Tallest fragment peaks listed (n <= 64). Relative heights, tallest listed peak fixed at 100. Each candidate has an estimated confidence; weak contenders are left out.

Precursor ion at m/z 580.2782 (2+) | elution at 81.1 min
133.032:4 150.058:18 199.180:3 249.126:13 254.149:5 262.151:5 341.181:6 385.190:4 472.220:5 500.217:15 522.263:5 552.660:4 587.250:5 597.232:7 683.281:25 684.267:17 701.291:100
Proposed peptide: SPGVMDNPLVM
Certainty: 0.99
Lower-ranked matches: none close
Chemical formula: C49H82N12O16S2; Theoretical neutral mass: 1158.5413 Da; Error: +0.5 ppm; Bond coverage: 6 of 10; Order taken from the database: S1-V4, P8-L9
What each peak is:
133.032 4 none
150.058 18 y1
199.180 3 none
249.126 13 y2
254.149 5 internal-PGV
262.151 5 none
341.181 6 b4
385.190 4 internal-PGVM
472.220 5 b5
500.217 15 internal-PGVMD
522.263 5 none
552.660 4 none
587.250 5 b6
597.232 7 none
683.281 25 b7-H2O
684.267 17 b7-NH3
701.291 100 b7

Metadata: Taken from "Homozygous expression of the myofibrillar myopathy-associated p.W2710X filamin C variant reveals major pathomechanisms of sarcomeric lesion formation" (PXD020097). Sampled organism(s): Mus musculus. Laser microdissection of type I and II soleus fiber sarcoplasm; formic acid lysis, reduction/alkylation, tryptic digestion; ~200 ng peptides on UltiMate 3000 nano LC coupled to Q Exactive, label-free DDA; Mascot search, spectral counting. Experimental condition: material: soleus muscle fiber sarcoplasm, laser-microdissected; extract: tryptic digest. The digest was prepared with trypsin. Mass spectrometer: Q Exactive.